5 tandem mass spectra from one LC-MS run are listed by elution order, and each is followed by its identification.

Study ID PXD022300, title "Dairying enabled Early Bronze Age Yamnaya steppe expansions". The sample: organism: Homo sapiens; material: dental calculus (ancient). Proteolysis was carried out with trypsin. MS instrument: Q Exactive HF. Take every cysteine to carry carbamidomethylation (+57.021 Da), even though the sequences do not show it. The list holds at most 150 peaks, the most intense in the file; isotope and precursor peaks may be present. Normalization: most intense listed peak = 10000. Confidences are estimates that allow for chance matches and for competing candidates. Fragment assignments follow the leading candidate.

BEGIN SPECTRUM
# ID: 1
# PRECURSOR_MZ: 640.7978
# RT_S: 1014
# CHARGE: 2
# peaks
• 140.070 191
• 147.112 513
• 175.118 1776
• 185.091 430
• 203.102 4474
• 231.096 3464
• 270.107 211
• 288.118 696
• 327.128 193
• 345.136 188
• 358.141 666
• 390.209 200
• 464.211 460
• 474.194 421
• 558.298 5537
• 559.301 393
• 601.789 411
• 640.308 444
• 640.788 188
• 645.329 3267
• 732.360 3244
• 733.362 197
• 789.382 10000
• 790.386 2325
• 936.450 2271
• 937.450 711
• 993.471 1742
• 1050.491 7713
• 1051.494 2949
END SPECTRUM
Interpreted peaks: 789.382 [y9], 1050.491 [y12], 558.298 [y6], 203.102 [a2], 231.096 [b2], 645.329 [y7], 732.360 [y8], 1051.494 [y12 isotope], 790.386 [y9 isotope], 936.450 [y10], 175.118 [y1], 993.471 [y11], 937.450 [y10 isotope], 288.118 [b3], 185.091 [int SP], 474.194 [b5-18], 559.301 [y6 isotope], 270.107 [b3-18], 390.209 [y4], 733.362 [y8 isotope], 327.128 [b4-18], 345.136 [b4]
Putative peptide: TEGGFGSSPAGGTR
ID confidence: 99%
Competing matches: none
Molecular formula: C52H81N17O21
Bond coverage: 9 of 13
Measured neutral mass: 1279.581 Da

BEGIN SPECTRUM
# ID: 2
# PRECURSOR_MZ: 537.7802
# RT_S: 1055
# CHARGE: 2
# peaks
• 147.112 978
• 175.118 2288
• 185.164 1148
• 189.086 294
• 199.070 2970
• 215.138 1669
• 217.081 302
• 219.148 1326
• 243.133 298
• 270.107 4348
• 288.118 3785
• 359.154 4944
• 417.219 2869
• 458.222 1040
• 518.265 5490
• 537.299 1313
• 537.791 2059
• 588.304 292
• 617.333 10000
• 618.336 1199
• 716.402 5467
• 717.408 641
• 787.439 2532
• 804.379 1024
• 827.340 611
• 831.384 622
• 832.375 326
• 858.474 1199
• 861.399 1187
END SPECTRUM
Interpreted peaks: 617.333 [y7], 518.265 [y6], 716.402 [y8], 359.154 [b4], 270.107 [b3-18], 288.118 [b3], 199.070 [b2-18], 417.219 [y5], 787.439 [y9], 175.118 [y1], 618.336 [y7 isotope], 858.474 [y10], 458.222 [b5], 717.408 [y8 isotope], 217.081 [b2], 189.086 [a2]
Putative peptide: DTAAVVTGAGGR
ID confidence: 99%
Competing matches: none
Molecular formula: C43H75N15O17
Bond coverage: 7 of 11
Measured neutral mass: 1073.546 Da

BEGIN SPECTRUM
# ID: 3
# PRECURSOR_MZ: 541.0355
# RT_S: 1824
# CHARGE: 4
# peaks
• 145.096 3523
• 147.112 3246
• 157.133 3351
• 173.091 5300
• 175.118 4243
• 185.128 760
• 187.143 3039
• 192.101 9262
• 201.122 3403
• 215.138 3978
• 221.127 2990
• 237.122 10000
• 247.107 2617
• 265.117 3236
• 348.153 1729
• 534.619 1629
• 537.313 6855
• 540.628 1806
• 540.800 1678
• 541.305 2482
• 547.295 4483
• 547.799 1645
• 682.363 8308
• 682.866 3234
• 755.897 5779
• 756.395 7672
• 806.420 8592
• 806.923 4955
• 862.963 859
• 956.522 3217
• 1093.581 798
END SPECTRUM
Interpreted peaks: 237.122 [a2], 806.420 [y15(2+)], 682.363 [y13(2+)], 756.395 [y14(2+) isotope], 537.313 [y5], 755.897 [y14(2+)], 173.091 [int TA], 806.923 [y15(2+) isotope], 547.295 [y10(2+)], 215.138 [int LT], 145.096 [int TA-28], 157.133 [int AL-28], 147.112 [y1], 265.117 [b2], 682.866 [y13(2+) isotope], 956.522 [y9], 187.143 [int LT-28], 247.107 [b2-18], 348.153 [b3-18], 547.799 [y10(2+) isotope], 862.963 [y16(2+)], 1093.581 [y10], 185.128 [int AL]
Putative peptide: YTTALTFGNVHGAYKPGHVK
ID confidence: 90%
Competing matches: none
Molecular formula: C100H149N27O27
Bond coverage: 9 of 19
Measured neutral mass: 2160.113 Da

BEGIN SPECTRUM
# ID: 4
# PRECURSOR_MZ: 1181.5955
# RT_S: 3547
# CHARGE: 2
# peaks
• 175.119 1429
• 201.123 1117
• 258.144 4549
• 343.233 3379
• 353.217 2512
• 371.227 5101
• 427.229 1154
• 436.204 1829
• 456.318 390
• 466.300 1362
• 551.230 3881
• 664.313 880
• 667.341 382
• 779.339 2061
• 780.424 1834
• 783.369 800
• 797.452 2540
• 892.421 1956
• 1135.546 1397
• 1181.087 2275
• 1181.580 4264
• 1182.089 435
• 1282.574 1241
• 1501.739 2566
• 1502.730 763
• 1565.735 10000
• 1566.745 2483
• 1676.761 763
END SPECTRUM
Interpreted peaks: 1565.735 [y15], 371.227 [b4], 258.144 [b3], 551.230 [y5], 343.233 [a4], 1501.739 [y15-64], 797.452 [b8], 353.217 [b4-18], 1566.745 [y15 isotope], 779.339 [y7], 892.421 [y8], 780.424 [b8-17], 436.204 [y4], 1135.546 [y11], 466.300 [b5-18], 1282.574 [y12], 427.229 [int IANQ], 201.123 [b2], 664.313 [y6], 783.369 [y15(2+)], 1502.730 [y15-64 isotope], 1676.761 [y16-17]
Putative peptide: SIGIIANQPSVM[Oxidation]SGVLDIDSSDK
ID confidence: 99%
Competing matches: none
Molecular formula: C99H168N26O38S
Bond coverage: 11 of 22
Measured neutral mass: 2361.176 Da

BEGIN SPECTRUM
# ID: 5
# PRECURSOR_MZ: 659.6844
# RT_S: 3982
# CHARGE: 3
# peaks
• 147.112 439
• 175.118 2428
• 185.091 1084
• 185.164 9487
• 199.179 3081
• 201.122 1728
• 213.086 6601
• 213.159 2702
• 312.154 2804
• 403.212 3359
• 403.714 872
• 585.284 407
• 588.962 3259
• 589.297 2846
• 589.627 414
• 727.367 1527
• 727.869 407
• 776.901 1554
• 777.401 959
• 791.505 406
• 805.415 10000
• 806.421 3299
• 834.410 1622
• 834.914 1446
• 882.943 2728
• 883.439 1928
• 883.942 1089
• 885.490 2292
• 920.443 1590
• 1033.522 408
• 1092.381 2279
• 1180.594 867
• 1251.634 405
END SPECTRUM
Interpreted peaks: 805.415 [y6], 185.164 [a2], 213.086 [int PD], 403.212 [y6(2+)], 806.421 [y6 isotope], 588.962 [y15(3+)], 589.297 [y15(3+) isotope], 312.154 [int VPD], 882.943 [y15(2+)], 213.159 [b2], 883.439 [y15(2+) isotope], 201.122 [int VT], 834.410 [y14(2+)], 920.443 [y7], 776.901 [y13(2+)], 727.367 [y12(2+)], 834.914 [y14(2+) isotope], 883.942 [y15(2+) 2nd isotope], 185.091 [int PD-28], 777.401 [y13(2+) isotope], 403.714 [y6(2+) isotope], 1180.594 [y9], 147.112 [y1], 589.627 [y15(3+) 2nd isotope], 1033.522 [y8], 727.869 [y12(2+) isotope], 585.284 [int PDVTTA], 1251.634 [y10]
Putative peptide: LVPDVTTAFLDPFREEK
ID confidence: 99%
Competing matches: none
Molecular formula: C91H141N21O28
Bond coverage: 10 of 16
Measured neutral mass: 1976.031 Da